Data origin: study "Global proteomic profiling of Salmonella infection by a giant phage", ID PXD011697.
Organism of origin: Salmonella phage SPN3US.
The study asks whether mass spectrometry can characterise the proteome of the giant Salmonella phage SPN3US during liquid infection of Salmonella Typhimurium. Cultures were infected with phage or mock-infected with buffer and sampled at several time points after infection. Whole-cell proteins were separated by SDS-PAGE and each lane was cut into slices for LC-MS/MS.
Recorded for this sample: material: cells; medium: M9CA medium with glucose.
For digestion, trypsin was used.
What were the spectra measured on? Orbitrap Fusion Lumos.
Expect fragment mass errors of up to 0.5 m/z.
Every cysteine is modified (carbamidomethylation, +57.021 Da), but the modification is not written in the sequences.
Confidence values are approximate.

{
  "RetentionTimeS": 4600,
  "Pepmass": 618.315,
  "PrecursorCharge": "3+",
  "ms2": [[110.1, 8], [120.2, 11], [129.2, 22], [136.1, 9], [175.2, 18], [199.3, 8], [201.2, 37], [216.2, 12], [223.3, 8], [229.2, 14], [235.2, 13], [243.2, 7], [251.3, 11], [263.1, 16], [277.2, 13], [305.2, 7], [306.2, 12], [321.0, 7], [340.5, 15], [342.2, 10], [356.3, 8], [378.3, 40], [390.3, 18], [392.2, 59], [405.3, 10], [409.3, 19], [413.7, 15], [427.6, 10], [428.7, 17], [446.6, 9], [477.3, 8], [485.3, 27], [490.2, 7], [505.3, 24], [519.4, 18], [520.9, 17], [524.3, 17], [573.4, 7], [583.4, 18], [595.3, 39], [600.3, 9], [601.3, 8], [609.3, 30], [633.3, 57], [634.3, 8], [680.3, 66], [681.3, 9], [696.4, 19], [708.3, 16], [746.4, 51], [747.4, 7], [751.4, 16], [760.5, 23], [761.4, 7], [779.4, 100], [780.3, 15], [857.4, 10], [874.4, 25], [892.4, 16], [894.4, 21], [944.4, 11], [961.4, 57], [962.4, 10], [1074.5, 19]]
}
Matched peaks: 175.2 is y1 | 223.3 is a2 | 305.2 is b5^2+ | 306.2 is y2 | 390.3 is b7^2+ | 405.3 is y3 | 446.6 is b8^2+ | 477.3 is b4-17 | 490.2 is b9^2+ | 519.4 is y4 | 609.3 is b5 | 633.3 is y5 | 634.3 is y5 13C | 680.3 is b6 | 681.3 is b6 13C | 746.4 is y6 | 747.4 is y6 13C | 751.4 is a7 | 779.4 is b7 | 780.3 is b7 13C | 857.4 is y7-17 | 874.4 is y7 or b8-18 | 892.4 is b8 | 944.4 is y8-17 | 961.4 is y8 | 962.4 is y8 13C | 1074.5 is y9
Shortlist:
1) HLDQDAVLSQLNNVMR, 99%
Formula: C77H129N25O26S
Bonds covered: 11 of 15
Protein's organism: Salmonella phage
Order not shown by the fragments: H1-D5